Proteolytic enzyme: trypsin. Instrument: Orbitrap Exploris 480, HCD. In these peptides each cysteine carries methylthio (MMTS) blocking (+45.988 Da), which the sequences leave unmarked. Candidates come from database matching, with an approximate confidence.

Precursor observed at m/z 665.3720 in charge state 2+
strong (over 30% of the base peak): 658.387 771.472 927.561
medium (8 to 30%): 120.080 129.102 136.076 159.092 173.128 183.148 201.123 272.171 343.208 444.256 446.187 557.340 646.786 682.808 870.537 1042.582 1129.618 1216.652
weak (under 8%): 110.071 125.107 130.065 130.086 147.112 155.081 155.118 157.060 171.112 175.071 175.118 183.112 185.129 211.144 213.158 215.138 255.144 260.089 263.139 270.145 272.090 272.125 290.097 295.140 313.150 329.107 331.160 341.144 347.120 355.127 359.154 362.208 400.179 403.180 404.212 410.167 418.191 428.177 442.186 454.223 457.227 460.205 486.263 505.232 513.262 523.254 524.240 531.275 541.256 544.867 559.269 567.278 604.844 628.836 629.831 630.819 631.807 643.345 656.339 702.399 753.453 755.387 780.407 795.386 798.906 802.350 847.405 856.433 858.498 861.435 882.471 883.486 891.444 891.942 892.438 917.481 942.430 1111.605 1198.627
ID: LSSDGVLTITAPR
P(correct): 99%
PTMs: none | Elemental formula: C57H100N16O20 | Calculated mass: 1328.7300 Da | Mass error: -0.4 ppm | Explained intensity: 62% | Stretches of unproven order: none
Annotation: 175.12 [y1] | 272.17 [y2] | 343.21 [y3] | 444.26 [y4] | 557.34 [y5] | 658.39 [y6] | 771.47 [y7] | 870.54 [y8] | 927.56 [y9] | 1042.58 [y10] | 1129.62 [y11] | 1216.65 [y12] | 201.12 [b2] | 403.18 [b4] | 460.21 [b5] | 559.27 [b6] | 255.14 [y2-NH3] | 753.45 [y7-H2O] | 1111.61 [y11-H2O] | 183.11 [b2-H2O] | 270.15 [b3-H2O] | 541.26 [b6-H2O] | 755.39 [b8-H2O] | 173.13 [a2] | 531.28 [a6] | 157.06 [int. SS-H2O] | 175.07 [int. SS] | 213.16 [int. VL] | 215.14 [int. LT] | 260.09 [int. SDG] | 272.13 [int. DGV] | 290.10 [int. SSD] | 347.12 [int. SSDG] | 359.15 [int. SDGV]